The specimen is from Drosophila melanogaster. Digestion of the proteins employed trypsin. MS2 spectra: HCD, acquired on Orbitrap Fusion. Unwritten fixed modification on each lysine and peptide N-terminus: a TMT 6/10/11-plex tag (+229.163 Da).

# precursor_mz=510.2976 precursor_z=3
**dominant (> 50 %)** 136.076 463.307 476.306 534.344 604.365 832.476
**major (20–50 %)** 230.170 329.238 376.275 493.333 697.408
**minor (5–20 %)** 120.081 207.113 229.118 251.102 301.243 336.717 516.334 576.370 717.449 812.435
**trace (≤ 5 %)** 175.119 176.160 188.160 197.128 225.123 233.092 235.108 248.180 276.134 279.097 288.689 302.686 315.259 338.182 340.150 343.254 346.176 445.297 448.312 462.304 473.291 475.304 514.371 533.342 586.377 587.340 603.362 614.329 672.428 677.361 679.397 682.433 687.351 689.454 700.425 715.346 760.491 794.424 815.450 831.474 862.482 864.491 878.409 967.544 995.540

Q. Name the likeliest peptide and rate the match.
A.
#1 VFQIDYASK: confident

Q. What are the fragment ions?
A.
y2 463.31
b3 604.37
b5 832.48
immonium Y 136.08
y3 534.34
b2 476.31
b1 329.24
intact tag 230.17
y1 376.28
y4 697.41
a3 576.37
y5 812.44
internal DY-CO 251.10
a1 301.24
b4 717.45
internal ID 229.12
y3-H2O 516.33
immonium F 120.08
internal YA-CO 207.11
a2 448.31
b5-NH3 815.45
a4 689.45
b4-NH3 700.43
y2-H2O 445.30
b6 995.54
internal DY 279.10
y4-H2O 679.40
internal FQ 276.13
internal YA 235.11
y5-H2O 794.42
a6 967.54
b3-NH3 587.34